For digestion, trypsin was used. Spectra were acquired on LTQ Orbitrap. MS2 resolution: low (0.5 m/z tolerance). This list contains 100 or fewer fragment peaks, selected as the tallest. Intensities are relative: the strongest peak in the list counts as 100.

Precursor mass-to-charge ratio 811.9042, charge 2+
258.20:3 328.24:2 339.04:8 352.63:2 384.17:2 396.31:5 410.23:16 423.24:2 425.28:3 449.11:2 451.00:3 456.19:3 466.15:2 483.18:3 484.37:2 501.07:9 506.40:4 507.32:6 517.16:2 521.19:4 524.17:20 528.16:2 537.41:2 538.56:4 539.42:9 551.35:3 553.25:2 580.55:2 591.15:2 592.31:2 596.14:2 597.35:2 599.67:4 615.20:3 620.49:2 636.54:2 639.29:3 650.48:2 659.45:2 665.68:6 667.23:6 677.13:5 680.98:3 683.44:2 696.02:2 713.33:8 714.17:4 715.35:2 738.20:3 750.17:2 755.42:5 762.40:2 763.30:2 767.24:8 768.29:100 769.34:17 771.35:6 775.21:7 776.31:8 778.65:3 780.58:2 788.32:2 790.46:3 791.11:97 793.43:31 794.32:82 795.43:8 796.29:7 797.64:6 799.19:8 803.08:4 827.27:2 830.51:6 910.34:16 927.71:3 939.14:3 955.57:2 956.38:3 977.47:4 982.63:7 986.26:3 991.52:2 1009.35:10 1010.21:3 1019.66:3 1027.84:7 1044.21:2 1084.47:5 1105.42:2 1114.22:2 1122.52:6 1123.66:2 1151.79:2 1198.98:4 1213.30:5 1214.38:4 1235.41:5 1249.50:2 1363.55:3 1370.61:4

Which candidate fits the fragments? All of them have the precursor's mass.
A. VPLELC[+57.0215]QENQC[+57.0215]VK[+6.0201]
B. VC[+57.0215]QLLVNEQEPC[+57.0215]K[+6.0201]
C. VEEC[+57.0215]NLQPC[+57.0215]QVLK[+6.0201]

Candidate B, VC[+57.0215]QLLVNEQEPC[+57.0215]K[+6.0201].

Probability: 99%
Identified fragments: 910.34 is y7, 410.23 is y3, 1009.35 is y8, 501.07 is b4, 713.33 is b6, 667.23 is y5, 1122.52 is y9, 1084.47 is b9, 521.19 is y4-18, 714.17 is b6 M+1, 483.18 is b4-18, 1363.55 is y11, 956.38 is b8, 1010.21 is y8 M+1, 1123.66 is y9 M+1